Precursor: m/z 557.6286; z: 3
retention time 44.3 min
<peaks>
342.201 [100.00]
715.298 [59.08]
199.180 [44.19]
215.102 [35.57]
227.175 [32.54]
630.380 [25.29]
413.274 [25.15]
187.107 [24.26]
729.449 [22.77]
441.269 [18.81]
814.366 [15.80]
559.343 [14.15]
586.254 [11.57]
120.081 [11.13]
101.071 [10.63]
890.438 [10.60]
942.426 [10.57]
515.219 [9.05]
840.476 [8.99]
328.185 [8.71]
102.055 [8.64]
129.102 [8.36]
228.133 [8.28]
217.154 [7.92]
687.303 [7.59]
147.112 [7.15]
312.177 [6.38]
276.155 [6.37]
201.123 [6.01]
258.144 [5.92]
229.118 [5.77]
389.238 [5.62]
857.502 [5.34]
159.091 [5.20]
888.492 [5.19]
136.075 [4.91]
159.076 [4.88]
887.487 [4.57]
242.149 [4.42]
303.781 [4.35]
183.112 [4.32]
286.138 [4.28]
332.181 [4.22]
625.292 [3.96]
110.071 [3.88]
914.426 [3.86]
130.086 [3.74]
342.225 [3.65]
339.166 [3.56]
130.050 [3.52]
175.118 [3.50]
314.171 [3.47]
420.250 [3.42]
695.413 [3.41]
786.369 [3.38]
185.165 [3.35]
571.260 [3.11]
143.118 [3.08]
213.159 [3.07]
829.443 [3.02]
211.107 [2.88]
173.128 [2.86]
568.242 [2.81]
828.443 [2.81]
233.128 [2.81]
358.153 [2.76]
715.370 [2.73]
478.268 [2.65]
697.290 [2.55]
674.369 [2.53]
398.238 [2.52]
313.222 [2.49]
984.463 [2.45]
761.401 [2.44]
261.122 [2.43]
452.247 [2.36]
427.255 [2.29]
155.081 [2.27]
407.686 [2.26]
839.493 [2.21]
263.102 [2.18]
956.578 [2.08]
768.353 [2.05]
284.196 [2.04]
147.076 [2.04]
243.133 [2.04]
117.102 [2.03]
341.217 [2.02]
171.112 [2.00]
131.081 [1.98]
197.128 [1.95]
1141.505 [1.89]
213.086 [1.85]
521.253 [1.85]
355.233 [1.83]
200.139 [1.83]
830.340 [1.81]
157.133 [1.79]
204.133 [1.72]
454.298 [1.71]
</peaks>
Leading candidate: ERNDAEVQVAGLLEK - 99%
Elemental formula: C70H119N21O26 | Precursor mass error: +0.3 ppm | Explained intensity: 38% | Cleavages seen: 10 of 14 | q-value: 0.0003 | From protein: Major antigen-like (LOC116302483, A0A6P8IMP2) | Measured neutral mass: 1669.864 Da | Residues the ladder does not order: E1-D4, G11-L12
Interpreted peaks: [(101.071, "immonium Q"), (102.055, "a1"), (129.102, "y1-H2O"), (130.086, "y1-NH3"), (147.112, "y1"), (228.133, "VAG internal"), (242.149, "AGL internal"), (258.144, "y2-H2O"), (276.155, "y2"), (284.196, "GLL internal"), (341.217, "VAGL internal"), (355.233, "AGLL internal"), (358.153, "b6^2"), (389.238, "y3"), (398.238, "VQVA internal"), (407.686, "b7^2"), (420.250, "y8-H2O^2"), (515.219, "b4"), (521.253, "b9^2"), (559.343, "y5"), (568.242, "b5-H2O"), (586.254, "b5"), (630.380, "y6"), (687.303, "a6"), (697.290, "b6-H2O"), (715.298, "b6"), (729.449, "y7"), (786.369, "a7"), (814.366, "b7"), (839.493, "y8-H2O"), (840.476, "y8-NH3"), (857.502, "y8"), (914.426, "a8"), (942.426, "b8"), (956.578, "y9")]

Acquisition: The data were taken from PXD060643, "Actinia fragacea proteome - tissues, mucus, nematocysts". The material is from Actinia fragacea. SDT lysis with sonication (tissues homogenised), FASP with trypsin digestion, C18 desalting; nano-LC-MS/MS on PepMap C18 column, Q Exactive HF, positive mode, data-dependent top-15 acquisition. Sample conditions: extract: SDT buffer protein extract, trypsin digest. The protease here was trypsin. Mass spectrometer Q Exactive HF, fragmentation HCD.